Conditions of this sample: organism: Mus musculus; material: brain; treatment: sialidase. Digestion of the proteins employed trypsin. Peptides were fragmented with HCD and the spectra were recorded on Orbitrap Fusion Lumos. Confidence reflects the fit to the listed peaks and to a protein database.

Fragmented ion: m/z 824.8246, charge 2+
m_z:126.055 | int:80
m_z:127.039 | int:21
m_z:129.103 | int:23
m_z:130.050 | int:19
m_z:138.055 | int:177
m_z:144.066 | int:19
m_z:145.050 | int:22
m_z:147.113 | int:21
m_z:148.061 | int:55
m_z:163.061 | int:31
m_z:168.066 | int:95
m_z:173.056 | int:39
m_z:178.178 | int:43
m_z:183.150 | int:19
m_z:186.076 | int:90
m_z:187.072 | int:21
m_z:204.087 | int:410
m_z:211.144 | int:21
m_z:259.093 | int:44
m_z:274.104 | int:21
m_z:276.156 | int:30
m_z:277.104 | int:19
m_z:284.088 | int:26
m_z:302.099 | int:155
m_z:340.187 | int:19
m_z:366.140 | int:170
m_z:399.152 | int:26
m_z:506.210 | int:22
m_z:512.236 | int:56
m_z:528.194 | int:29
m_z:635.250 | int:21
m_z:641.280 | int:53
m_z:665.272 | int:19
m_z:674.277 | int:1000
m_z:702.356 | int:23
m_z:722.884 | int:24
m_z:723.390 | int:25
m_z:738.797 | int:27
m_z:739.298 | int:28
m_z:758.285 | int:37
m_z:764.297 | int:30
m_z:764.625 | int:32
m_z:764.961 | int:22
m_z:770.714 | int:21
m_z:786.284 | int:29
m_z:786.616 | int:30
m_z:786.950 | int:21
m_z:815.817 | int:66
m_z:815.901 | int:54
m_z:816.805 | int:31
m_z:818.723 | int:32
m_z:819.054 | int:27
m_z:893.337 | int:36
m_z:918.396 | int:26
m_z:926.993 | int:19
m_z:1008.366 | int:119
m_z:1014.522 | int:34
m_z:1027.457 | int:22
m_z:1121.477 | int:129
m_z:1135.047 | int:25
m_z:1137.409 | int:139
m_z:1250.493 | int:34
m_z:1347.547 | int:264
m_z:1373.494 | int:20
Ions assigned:
mz,ion
147.113,y1
276.156,y2
506.210,y4
635.250,y5
764.297,y6
893.337,y7
1008.366,y8
1137.409,y9
1250.493,y10
1347.547,y11
674.277,y11++
738.797,y12++
173.056,b2
302.099,b3
399.152,b4
512.236,b5
641.280,b6
1373.494,b12
129.103,y1-H2O
665.272,y11-H2O++
284.088,b3-H2O
274.104,a3
815.817,parent-H2O++
183.150,internal-PI-CO
187.072,internal-GE
211.144,internal-PI
259.093,internal-EE
340.187,internal-EPI
739.298,y12++ isotope
Peptide candidates:
  DGEPIEN(+0.98)EEEDDEK | very strong
PTMs: deamidation on N7 | Monoisotopic mass: 1647.6272 Da | Error: +4.5 ppm | Share of listed intensity explained: 55% | Backbone bonds with an ion: 11 of 13 | Order not shown by the fragments: D1-G2